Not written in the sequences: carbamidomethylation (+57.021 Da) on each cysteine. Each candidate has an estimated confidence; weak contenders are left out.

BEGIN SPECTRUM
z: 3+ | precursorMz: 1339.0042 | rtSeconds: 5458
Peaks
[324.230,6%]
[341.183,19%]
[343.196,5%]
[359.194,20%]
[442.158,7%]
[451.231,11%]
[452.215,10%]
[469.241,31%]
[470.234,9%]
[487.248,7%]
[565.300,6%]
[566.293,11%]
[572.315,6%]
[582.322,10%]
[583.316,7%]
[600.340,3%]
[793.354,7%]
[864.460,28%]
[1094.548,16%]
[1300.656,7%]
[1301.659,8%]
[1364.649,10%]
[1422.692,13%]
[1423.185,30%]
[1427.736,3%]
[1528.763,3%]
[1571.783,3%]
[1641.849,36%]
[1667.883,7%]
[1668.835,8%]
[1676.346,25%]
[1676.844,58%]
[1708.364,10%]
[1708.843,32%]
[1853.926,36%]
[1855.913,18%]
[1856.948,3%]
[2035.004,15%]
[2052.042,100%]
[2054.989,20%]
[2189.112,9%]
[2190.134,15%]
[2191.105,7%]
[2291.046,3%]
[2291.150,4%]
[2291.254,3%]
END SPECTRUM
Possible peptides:
  GSITQIPILTM[+15.9949]PNDDITHPTPDLTGYITEGQIYIDR: fairly confident, 90%
Precursor error: -0.6 ppm
Matched intensity: 81%
Cleavages seen: 14 of 35
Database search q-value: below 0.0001
Peak annotations:
324.230: internal-IPI
341.183: b_4-H2O+
343.196: internal-ITQ
359.194: b_4+
442.158: internal-PNDD
469.241: b_5-H2O+
487.248: b_5+
566.293: y_4+
572.315: internal-PILTM[+15.9949]
582.322: b_6-H2O+
583.316: b_6-NH3+
600.340: b_6+
864.460: y_7+
1094.548: y_9+
1422.692: y_25++
1423.185: y_25++ isotope
1427.736: y_12+
1528.763: y_13+
1641.849: y_14+
1668.835: b_31++
1676.346: y_30-CH4SO++
1676.844: y_30-CH4SO++ isotope
1708.364: y_30++
1708.843: b_16-NH3+
1853.926: y_16+
2035.004: y_18-NH3+
2052.042: y_18+
2189.112: y_19+
2190.134: y_19+ isotope

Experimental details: The sample material stems from Arabidopsis thaliana. Liquid-grown seedling roots treated with NAA; DTSSP crosslinking, microsome solubilisation in CHAPS, anti-GFP magnetic bead co-IP; short SDS-PAGE, in-gel trypsin digestion; C18 nanoLC 60 min gradient, Q Exactive HF, top-12 HCD. Sample conditions: strain: Col-0; material: roots; treatment: naphthyl acetic acid; dose: 5 µM; time: 3 days after treatment (17 days growth); medium: 0.3x Murashige and Skoog, 1% sucrose, liquid; extract: anti-GFP co-immunoprecipitation of crosslinked microsomes. The protease used was trypsin.